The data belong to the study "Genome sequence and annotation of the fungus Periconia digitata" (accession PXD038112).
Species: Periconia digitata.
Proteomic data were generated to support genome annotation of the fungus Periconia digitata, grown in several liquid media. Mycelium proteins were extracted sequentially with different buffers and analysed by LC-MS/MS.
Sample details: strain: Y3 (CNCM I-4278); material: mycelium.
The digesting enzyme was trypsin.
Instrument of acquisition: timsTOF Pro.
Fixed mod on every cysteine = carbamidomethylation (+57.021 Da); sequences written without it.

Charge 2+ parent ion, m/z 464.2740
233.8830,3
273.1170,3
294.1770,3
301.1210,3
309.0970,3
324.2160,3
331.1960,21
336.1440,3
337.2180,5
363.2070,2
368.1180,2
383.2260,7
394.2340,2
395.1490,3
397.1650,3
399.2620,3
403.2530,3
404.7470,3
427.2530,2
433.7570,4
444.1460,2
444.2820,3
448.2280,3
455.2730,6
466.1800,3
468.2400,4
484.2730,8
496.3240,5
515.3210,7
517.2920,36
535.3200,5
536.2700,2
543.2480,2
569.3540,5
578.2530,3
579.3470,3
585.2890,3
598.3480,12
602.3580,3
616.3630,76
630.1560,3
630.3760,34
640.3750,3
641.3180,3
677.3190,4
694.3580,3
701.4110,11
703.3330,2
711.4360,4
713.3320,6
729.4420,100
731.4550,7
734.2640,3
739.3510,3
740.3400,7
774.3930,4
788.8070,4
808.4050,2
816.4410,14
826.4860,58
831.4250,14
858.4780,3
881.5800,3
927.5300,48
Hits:
* TPLTALPSK (prob. 99%)
PTMs: none | Error: -11.0 ppm | Backbone bonds with an ion: 6 of 8 | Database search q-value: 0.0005 | From protein: Gem-associated protein 5 TPR domain-containing protein (PDIGIT_LOCUS742, A0A9W4U3J6) | Protein's organism: Periconia digitata | Neutral mass: 926.533 Da
Matched peaks:
  729.44 y7
  616.36 y6
  826.49 y8
  331.20 y3
  598.35 y6-H2O
  484.27 b5
  515.32 y5
  383.23 internal PLTA
  455.27 parent-H2O++
  711.44 y7-H2O
  294.18 b3-H2O
  404.75 y8-H2O++
  444.28 y4
  579.35 b6-H2O
  427.25 y4-NH3